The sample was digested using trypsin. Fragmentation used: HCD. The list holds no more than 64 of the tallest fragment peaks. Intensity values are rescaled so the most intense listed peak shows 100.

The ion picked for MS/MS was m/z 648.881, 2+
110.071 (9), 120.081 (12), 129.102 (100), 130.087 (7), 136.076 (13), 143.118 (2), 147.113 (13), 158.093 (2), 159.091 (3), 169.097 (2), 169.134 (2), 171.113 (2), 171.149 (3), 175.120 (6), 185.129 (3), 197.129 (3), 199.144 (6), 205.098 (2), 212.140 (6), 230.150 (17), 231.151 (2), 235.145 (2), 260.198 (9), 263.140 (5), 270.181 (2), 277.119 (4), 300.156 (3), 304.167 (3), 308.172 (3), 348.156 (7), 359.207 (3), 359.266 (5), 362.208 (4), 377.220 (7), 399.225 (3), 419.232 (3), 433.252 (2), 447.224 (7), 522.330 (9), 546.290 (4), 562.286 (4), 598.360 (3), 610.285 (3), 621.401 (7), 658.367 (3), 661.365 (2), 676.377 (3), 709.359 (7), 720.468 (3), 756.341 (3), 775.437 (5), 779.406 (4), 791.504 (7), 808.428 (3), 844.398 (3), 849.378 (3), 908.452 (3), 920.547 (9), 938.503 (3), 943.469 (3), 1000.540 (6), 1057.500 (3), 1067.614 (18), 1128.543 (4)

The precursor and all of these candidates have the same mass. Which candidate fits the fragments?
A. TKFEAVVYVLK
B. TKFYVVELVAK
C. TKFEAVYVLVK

Pick A, TKFEAVVYVLK. Compare the matched b and y ions: 14 for A, 6 for B and 12 for C.

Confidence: firm
Ion assignments:
147.113 y1+
260.198 y2+
359.266 y3+
522.330 y4+
621.401 y5+
720.468 y6+
791.504 y7+
920.547 y8+
1067.614 y9+
598.360 y10++
230.150 b2+
377.220 b3+
775.437 b7+
938.503 b8+
129.102 y1-H2O+
130.087 y1-NH3+
212.140 b2-H2O+
359.207 b3-H2O+
270.181 internal AVV
300.156 internal EAV
348.156 internal FEA
362.208 internal VVY
399.225 internal EAVV
447.224 internal FEAV
120.081 F immonium
136.076 Y immonium